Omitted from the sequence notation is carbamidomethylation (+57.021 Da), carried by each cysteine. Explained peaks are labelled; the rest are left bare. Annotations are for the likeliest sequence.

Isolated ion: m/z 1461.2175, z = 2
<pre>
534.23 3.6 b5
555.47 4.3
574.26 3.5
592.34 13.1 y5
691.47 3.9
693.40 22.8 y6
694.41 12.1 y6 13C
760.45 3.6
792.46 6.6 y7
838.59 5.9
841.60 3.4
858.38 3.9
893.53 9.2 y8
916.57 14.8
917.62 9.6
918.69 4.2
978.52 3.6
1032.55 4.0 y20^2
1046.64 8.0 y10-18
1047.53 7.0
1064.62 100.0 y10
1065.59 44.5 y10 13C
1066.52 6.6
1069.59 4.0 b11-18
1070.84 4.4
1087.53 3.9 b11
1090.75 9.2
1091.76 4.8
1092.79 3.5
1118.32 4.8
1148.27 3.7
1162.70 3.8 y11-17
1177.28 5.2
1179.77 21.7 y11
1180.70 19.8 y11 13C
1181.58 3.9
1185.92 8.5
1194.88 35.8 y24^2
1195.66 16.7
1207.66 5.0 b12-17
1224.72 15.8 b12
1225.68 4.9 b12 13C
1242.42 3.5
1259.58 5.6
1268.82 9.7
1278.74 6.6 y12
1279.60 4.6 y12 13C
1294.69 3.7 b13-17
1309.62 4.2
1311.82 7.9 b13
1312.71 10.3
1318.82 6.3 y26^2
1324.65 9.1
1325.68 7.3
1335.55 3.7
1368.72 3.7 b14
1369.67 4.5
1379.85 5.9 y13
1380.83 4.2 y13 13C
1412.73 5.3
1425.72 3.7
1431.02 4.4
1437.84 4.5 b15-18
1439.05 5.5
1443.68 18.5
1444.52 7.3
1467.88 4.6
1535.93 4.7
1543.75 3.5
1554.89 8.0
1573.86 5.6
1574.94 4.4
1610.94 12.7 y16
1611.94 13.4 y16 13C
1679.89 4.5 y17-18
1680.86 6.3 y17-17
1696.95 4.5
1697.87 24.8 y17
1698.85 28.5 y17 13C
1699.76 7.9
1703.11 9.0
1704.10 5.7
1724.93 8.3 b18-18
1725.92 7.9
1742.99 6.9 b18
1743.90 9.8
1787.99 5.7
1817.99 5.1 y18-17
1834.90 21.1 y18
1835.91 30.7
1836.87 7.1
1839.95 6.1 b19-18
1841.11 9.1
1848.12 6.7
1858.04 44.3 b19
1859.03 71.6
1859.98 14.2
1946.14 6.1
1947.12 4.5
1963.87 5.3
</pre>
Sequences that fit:
- VSVTFPGAVTQHSGSSTVDGNTVTWTSAK | 0.99
PTMs: none | Theoretical neutral mass: 2920.4203 Da | Precursor error: +0.1 ppm | Bond coverage: 15 of 28 | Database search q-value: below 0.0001 | Protein match: LppM domain-containing protein (H641_06148, U1GHH5) | Organism: Cutibacterium granulosum

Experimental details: Organism of origin: Cutibacterium granulosum DSM 20700. The digest was prepared with trypsin. Data were collected with CID fragmentation on Orbitrap Fusion Lumos. Expect fragment mass errors of up to 0.5 m/z.